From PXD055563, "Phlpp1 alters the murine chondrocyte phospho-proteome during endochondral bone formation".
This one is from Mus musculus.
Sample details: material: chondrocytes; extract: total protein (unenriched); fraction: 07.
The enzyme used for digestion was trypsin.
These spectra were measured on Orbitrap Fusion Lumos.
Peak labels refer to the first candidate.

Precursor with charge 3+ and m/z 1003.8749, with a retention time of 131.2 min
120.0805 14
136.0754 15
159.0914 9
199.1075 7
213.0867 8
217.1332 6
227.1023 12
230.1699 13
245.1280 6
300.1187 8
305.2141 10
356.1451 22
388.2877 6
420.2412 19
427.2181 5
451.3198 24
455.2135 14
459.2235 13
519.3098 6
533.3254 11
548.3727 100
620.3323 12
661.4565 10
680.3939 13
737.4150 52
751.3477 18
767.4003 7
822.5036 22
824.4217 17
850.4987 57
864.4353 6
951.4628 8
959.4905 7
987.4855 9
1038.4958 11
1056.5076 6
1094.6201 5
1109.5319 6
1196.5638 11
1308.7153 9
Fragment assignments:
  451.3198 y1 +K[TMTpro]
  548.3727 y2 +P
  661.4565 y3 +I
  420.2412 b1 +[TMTpro]-D
  533.3254 b2 +I
  680.3939 b3 +F
  737.4150 b4 +G
  850.4987 b5 +I
  1094.6201 b7 +PF
  1308.7153 b9 +VD
  822.5036 a5
  199.1075 internal TP
  213.0867 internal DP
  217.1332 internal PF-CO
  227.1023 internal PE
  245.1280 internal PF
  300.1187 internal PDS
  356.1451 internal PEE
  455.2135 internal PEEV
  459.2235 internal PFVD
  120.0805 imm(F)
  159.0914 imm(W)
  305.2141 intact tag
Candidate: [TMTpro]-DIFGIPFVDPDSWTPEEVIPK[TMTpro]
Certainty: 0.99
Lower-ranked matches: none
Modifications: a TMTpro tag on the N-terminus and a TMTpro tag on K21; Chemical formula: C130[13C]14H215N25[15N]4O40; Calculated monoisotopic mass: 3008.6032 Da; Precursor error: -0.1 ppm; Intensity explained: 73%; Backbone bonds with an ion: 10 of 20; Source protein: Prolyl 3-hydroxylase 1 (P3h1, Q3V1T4); Species: Mus musculus; Neutral mass: 3008.603 Da; Specificity: one end was not made by the enzyme